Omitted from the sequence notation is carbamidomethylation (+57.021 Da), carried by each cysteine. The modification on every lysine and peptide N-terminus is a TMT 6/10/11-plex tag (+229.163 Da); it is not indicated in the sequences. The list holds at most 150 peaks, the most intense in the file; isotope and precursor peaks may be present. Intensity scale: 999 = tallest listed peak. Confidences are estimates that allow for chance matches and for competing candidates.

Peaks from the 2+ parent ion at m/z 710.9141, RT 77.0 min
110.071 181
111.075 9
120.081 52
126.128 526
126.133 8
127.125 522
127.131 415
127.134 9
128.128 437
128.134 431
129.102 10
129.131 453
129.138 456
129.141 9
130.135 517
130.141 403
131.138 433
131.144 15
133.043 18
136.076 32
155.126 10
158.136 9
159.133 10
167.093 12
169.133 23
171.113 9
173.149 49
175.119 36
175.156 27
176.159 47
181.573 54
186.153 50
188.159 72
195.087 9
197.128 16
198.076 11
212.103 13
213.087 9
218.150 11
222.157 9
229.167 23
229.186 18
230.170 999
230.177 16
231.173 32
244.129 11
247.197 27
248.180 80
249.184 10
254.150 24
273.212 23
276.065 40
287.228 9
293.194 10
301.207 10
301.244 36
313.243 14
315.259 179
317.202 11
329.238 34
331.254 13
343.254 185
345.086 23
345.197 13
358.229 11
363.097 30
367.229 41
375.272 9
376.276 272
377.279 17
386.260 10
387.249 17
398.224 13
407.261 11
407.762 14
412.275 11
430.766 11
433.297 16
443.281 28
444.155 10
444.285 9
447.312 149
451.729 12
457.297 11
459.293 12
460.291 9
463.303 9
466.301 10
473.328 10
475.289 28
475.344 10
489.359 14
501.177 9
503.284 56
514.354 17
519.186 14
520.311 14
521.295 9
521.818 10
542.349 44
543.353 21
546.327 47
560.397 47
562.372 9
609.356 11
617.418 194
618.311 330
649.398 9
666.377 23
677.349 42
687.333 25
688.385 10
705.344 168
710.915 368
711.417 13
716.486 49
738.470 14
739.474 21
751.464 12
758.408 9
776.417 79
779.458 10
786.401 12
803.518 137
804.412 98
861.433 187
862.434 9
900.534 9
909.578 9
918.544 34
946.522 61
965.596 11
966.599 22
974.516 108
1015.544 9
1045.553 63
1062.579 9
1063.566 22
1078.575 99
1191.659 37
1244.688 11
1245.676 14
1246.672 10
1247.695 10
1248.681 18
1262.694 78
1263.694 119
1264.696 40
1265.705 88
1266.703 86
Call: ICDSVGLAK
Chance of being right: 99%
Mods: only the fixed ones; Formula: C56[13C]8H111N13[15N]2O18S; Calculated monoisotopic mass: 1419.8161 Da; Precursor mass error: -1.7 ppm; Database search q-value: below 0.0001; Protein match: DCC-interacting protein 13-alpha (Appl1, Q8K3H0); Order not shown by the fragments: none
Labelled peaks: reporter = 126.128; reporter = 126.133; reporter = 127.125; reporter = 127.131; reporter = 127.134; reporter = 128.128; reporter = 128.134; reporter = 129.131; reporter = 129.138; reporter = 129.141; reporter = 130.135; reporter = 130.141; reporter = 131.138; reporter = 131.144; Imm-C(cam) = 133.043; internal GL = 171.113; intact tag = 230.170; intact tag isotope = 231.173; internal SVG = 244.129; internal CD = 276.065; a1 = 315.259; b1 = 343.254; internal CDS-H2O = 345.086; internal CDS = 363.097; y1 = 376.276; y1 isotope = 377.279; y2 = 447.312; a2 = 475.289; b2 = 503.284; y3 = 560.397; y4 = 617.418; b3 = 618.311; a4 = 677.349; b4-H2O = 687.333; b4 = 705.344; precursor^2 = 710.915; precursor^2 isotope = 711.417; y5 = 716.486; a5 = 776.417; b5-H2O = 786.401; y6 = 803.518; b5 = 804.412; b6 = 861.433; b6 isotope = 862.434; y7-H2O = 900.534; y7 = 918.544; a7 = 946.522; b7 = 974.516; b8 = 1045.553; y8 = 1078.575

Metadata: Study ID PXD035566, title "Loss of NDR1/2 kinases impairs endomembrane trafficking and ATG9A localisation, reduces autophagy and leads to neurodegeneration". The sample was sourced from Mus musculus. Recorded for this sample: strain: C57BL/6J background; material: hippocampus; time: postnatal day 20; extract: total proteome (phospho-enrichment flow-through), high-pH reversed-phase fraction; tmt mix: 5 control and 5 Ndr1/2 double knockout hippocampi; fraction: high-pH fraction 4. Digested with trypsin. Acquisition: HCD on Orbitrap Eclipse.